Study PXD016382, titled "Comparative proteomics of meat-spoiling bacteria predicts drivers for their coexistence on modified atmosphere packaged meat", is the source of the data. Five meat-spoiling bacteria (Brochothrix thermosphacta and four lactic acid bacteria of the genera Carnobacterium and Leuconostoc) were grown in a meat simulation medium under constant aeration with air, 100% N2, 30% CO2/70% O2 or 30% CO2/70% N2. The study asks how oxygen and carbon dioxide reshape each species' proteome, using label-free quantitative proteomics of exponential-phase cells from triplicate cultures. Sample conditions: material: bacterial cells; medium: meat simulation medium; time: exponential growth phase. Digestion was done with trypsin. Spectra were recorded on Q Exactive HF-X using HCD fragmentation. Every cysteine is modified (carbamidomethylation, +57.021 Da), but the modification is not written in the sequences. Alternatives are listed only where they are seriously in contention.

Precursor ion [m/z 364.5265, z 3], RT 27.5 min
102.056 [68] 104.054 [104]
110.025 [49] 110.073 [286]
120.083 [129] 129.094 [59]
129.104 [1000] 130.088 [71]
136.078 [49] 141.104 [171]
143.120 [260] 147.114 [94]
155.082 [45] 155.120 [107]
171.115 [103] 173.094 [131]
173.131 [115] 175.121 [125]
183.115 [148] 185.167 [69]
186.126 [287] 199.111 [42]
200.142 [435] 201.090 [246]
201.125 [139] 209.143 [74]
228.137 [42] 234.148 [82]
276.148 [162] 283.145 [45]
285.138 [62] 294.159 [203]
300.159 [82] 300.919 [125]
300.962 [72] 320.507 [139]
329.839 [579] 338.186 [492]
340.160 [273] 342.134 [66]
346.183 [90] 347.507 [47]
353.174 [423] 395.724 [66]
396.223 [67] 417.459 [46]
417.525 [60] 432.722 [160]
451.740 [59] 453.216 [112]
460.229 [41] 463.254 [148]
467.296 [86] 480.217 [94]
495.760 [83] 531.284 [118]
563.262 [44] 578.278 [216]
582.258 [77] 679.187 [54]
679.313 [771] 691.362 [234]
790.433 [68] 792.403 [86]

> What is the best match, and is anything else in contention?
NIGKPEDYR (prob. 99%)

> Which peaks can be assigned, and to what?
102.056  immonium E
136.078  immonium Y
175.121  y1
200.142  a2
228.137  b2
338.186  y2
340.160  y5 2+
342.134  internal PED
432.722  y7 2+
453.216  y3
582.258  y4
679.313  y5

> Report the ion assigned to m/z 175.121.
The peak at m/z 175.121 is assigned to y1, which represents the last residue (R), charge 1+.

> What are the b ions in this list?
b2.